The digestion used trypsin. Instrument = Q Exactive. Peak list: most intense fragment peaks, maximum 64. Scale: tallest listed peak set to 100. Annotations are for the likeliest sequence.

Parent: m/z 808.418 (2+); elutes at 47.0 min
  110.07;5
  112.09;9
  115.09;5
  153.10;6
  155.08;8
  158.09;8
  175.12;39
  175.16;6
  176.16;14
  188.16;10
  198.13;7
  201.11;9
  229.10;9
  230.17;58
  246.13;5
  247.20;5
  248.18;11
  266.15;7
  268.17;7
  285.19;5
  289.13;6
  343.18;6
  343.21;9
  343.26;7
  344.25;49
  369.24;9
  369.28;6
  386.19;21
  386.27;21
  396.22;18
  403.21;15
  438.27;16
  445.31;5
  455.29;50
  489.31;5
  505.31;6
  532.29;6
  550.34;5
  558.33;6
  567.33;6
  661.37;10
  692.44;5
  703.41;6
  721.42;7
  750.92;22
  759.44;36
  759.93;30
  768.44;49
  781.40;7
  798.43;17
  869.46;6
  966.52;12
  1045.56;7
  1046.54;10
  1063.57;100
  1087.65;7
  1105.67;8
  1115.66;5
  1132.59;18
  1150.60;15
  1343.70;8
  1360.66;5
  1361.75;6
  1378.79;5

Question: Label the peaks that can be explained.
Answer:
y1 +R	175.12
y3 +PM	403.21
y7	798.43
y8 +A	869.46
y9 +P	966.52
y10 +P	1063.57
y10++	532.29
b1 +[+229.1629]-R	386.27
y1-NH3	158.09
y2-NH3	289.13
y3-NH3	386.19
y7-NH3	781.40
y10-NH3	1046.54
y11-H3PO4	1132.59
b2-H3PO4	455.29
b9-H3PO4	1115.66
b9-H3PO4++	558.33
precursor-H3PO4++	759.44
internal-PG	155.08
internal-PM-CO	201.11
internal-PM	229.10
internal-PPA	266.15
internal-PGL	268.17
internal-PGLQ	396.22
imm(R-NH3)	112.09
tag ion	230.17

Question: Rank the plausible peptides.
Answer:
* [+229.1629]-RS[+79.9663]PPAPGLQPMR (99%)

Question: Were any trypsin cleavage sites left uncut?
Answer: Cleavage did not occur after R1; the total is 1.

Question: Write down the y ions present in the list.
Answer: y1, y3, y7, y8, y9 and y10.

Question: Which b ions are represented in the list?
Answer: b1.

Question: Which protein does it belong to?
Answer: Fos-related antigen 2 (FOSL2, P15408), residues 199 to 210.